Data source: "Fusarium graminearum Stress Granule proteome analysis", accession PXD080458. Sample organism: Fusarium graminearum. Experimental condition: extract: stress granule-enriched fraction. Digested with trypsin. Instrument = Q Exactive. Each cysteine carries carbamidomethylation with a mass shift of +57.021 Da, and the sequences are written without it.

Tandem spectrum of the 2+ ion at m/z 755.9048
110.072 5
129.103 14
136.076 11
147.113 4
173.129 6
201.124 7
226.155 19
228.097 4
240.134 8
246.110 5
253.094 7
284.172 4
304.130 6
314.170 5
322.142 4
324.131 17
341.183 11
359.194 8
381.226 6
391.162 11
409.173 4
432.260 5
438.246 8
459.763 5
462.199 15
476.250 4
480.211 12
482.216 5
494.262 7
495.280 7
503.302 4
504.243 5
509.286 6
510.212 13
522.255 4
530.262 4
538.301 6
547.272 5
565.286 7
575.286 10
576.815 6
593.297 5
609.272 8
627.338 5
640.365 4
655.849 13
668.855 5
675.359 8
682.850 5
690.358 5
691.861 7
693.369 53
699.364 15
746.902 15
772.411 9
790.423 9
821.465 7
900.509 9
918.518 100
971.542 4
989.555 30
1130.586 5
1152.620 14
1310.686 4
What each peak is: [(147.11, "y1"), (284.17, "y2"), (381.23, "y3"), (438.25, "y4"), (509.29, "y5"), (693.37, "y7"), (821.47, "y8"), (918.52, "y9"), (459.76, "y9^2+"), (989.56, "y10"), (495.28, "y10^2+"), (1152.62, "y11"), (576.82, "y11^2+"), (627.34, "y12^2+"), (1310.69, "y13"), (655.85, "y13^2+"), (699.36, "y14^2+"), (201.12, "b2"), (359.19, "b4"), (522.26, "b5"), (593.30, "b6"), (1130.59, "b12"), (682.85, "b14^2+"), (129.10, "y1-H2O"), (675.36, "y7-H2O"), (900.51, "y9-H2O"), (971.54, "y10-H2O"), (240.13, "b3-H2O"), (341.18, "b4-H2O"), (504.24, "b5-H2O"), (575.29, "b6-H2O"), (173.13, "a2"), (494.26, "a5"), (746.90, "p-H2O^2+"), (226.16, "int PK"), (228.10, "int SGT-H2O"), (246.11, "int SGT"), (304.13, "int GTY-H2O"), (322.14, "int GTY"), (409.17, "int SGTY"), (538.30, "int PKPSAG"), (110.07, "immonium H"), (136.08, "immonium Y")]
Potential peptides:
1. LSGTYAPKPSAGPHK, 0.99
Formula: C68H107N19O20; Monoisotopic mass: 1509.7940 Da; Intensity explained: 75%; Cleavages seen: 13 of 14; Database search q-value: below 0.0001; Observed mass: 1509.795 Da; Residues whose order the peaks leave open: P9-S10